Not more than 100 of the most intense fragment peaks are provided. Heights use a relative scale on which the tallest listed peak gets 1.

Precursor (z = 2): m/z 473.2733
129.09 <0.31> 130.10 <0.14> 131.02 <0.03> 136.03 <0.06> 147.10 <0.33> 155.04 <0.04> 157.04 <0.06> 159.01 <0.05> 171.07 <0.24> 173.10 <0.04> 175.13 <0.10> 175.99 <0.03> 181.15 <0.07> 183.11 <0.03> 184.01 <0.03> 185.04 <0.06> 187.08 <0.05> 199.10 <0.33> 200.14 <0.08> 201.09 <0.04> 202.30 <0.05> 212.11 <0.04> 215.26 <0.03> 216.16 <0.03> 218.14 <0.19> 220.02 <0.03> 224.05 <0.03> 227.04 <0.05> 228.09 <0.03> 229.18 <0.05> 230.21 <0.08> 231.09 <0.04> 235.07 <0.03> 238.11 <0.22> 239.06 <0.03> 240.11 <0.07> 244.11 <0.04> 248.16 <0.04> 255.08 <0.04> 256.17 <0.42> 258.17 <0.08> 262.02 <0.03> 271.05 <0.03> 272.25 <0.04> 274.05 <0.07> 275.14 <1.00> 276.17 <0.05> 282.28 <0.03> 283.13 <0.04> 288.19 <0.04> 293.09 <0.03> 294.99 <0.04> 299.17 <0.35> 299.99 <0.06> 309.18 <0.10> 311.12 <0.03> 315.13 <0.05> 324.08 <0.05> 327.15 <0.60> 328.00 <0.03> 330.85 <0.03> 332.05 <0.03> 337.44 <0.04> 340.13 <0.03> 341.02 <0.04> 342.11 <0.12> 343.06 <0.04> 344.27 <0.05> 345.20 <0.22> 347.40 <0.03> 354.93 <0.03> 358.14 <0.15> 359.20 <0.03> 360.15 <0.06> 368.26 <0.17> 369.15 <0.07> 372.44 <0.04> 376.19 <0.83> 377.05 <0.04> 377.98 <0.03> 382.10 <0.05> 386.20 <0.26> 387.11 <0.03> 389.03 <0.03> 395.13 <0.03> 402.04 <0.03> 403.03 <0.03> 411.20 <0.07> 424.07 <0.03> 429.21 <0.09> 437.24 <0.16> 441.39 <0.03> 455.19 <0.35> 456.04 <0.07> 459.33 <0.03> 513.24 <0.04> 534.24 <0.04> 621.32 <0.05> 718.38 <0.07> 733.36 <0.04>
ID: K(ac)GNLDTKK
Assignment confidence: weak
Lower-ranked matches: (ac)-KGNLDTKK [weak]
The peaks do not settle the modification site.
Explained peaks (best match):
129.09 → y1-H2O
147.10 → y1
258.17 → y2-NH3
275.14 → y2
324.08 → b3-H2O
342.11 → b3
358.14 → y3-H2O
376.19 → y3
377.05 → y3 isotope
437.24 → b4-H2O
455.19 → b4
456.04 → b4 isotope
718.38 → y6

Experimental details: Species listed for the study: Saccharomyces cerevisiae and Caenorhabditis elegans. Sample details: strain: BY4741 pdr5 deletion; material: whole-cell lysate; medium: SC-Ura with 2% galactose; time: 6 h galactose induction. Recorded on Orbitrap Fusion Lumos. Fragment tolerance: 0.5 m/z.